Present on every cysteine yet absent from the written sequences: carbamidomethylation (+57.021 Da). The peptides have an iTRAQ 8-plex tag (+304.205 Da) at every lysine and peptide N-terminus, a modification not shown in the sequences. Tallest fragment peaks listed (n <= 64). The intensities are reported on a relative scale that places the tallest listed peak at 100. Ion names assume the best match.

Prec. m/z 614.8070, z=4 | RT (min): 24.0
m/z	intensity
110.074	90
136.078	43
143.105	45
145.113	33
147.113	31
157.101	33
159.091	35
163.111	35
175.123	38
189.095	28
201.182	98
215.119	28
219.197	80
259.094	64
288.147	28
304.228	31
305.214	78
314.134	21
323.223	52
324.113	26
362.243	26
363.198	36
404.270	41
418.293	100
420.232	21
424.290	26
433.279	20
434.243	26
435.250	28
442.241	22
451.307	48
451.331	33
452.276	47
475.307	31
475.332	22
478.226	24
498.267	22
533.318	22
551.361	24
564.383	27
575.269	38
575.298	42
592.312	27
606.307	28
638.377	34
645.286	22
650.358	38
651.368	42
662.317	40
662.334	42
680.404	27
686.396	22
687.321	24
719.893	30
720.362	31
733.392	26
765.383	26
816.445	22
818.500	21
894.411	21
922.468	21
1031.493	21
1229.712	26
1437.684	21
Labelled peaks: 363.198 y_3 +STR, 478.226 y_4 +D, 575.269 y_5 +P, 288.147 y_5++, 662.317 y_6 +S, 922.468 y_8 +FL, 452.276 b_1 +F, 638.377 b_3 +VS, 645.286 y_6-NH3, 424.290 a_1, 110.074 imm(H), 305.214 whole tag
Leading candidate: FVSPNSHHLNPFLSPDSTR
Assignment confidence: high, 90%
Other candidates: none close
Modified residues: only the fixed ones | Elemental formula: C103[13C]7H166N31[15N]O32 | Matched intensity: 22% | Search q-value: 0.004 | Neutral mass: 2455.199 Da | Order taken from the database: V2-S3, P4-P11, F12-L13, S17-R19

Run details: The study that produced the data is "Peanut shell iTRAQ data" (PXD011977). Organism(s): Arachis hypogaea. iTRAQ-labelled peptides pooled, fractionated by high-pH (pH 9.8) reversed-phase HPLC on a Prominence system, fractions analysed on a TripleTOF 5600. Recorded for this sample: run type: fraction series; material: shell; extract: high-pH reversed-phase peptide fraction; itraq channels: mixed treatment conditions. The protease used was trypsin. Data acquired on TripleTOF 5600.